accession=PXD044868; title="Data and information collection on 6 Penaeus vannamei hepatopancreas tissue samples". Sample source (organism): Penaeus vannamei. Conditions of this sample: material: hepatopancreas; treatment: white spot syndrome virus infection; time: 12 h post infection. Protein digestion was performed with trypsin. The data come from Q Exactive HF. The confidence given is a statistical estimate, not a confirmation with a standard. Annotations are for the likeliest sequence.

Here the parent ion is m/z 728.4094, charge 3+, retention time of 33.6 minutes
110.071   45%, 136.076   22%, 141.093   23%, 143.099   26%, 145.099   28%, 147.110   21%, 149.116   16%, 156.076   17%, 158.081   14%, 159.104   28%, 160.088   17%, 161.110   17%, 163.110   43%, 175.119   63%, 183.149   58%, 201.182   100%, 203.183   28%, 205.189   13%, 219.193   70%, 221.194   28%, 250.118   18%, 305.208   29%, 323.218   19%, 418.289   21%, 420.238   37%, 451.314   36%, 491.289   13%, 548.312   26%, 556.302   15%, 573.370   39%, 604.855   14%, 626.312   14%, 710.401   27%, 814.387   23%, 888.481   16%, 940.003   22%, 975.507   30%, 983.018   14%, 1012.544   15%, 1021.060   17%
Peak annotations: 175.12 [y(1)] | 573.37 [y(5)] | 888.48 [y(8)] | 975.51 [y(9)] | 420.24 [b(1)] | 491.29 [b(3)^2+] | 548.31 [b(4)^2+] | 604.86 [b(5)^2+] | 940.00 [b(12)-17^2+]
Proposed peptides:
1. [+304.2054]-DK[+304.2054]ENLSAEDTALIR, very high, 99%
Monoisotopic mass: 2182.2055 Da | Mass error: +0.4 ppm | Explained intensity: 23% | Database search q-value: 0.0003 | Neutral mass: 2182.206 Da | Order not shown by the fragments: K2-E3, A7-D9, T10-I13